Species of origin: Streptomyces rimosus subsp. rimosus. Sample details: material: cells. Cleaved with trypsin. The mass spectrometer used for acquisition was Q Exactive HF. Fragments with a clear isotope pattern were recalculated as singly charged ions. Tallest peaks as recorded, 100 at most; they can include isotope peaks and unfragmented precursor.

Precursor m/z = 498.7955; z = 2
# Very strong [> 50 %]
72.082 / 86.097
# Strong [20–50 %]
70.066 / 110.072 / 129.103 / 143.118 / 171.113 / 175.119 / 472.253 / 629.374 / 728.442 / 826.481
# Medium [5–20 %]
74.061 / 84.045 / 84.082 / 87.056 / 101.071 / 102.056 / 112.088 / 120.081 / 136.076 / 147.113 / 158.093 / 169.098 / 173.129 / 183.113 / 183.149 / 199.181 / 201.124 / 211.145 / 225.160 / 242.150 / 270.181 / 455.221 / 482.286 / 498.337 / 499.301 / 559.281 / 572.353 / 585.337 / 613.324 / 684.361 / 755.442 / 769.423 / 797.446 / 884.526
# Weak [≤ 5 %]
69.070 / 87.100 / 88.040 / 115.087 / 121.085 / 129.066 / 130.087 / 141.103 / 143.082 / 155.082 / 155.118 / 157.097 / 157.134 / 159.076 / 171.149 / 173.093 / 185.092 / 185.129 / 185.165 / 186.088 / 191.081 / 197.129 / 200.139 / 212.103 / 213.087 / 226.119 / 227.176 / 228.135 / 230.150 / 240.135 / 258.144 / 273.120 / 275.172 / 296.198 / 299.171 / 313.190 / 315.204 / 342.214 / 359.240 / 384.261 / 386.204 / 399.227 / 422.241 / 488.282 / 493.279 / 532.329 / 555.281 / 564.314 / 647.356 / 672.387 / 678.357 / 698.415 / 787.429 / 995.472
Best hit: AVAGLLPAER - secure
Elemental formula: C44H77N13O13
Theoretical neutral mass: 995.5764 Da
Precursor mass error: +0.1 ppm
Intensity explained: 52%
Source protein: Teichoic acids export ATP-binding protein TagH (tagH1, A0ABY3YUQ0)
Position in protein: 91-100
Species: Streptomyces rimosus
Neutral mass: 995.576 Da
Peak annotations:
- immonium P, 70.066
- immonium V, 72.082
- immonium E-H2O, 84.045
- immonium L/I, 86.097
- immonium L/I iso1, 87.100
- internal-AG-CO, 101.071
- immonium E, 102.056
- immonium R-NH3, 112.088
- internal-AG, 129.066
- internal-PA-CO, 141.103
- a2, 143.118
- y1-NH3, 158.093
- internal-PA, 169.098
- b2, 171.113
- y1, 175.119
- internal-LP-CO, 183.149
- internal-LL-CO, 199.181
- internal-LP, 211.145
- internal-LL, 227.176
- internal-VAG, 228.135
- b3, 242.150
- b4, 299.171
- y4-NH3, 455.221
- y4, 472.253
- y5, 585.337
- y6, 698.415
- y7, 755.442
- y8, 826.481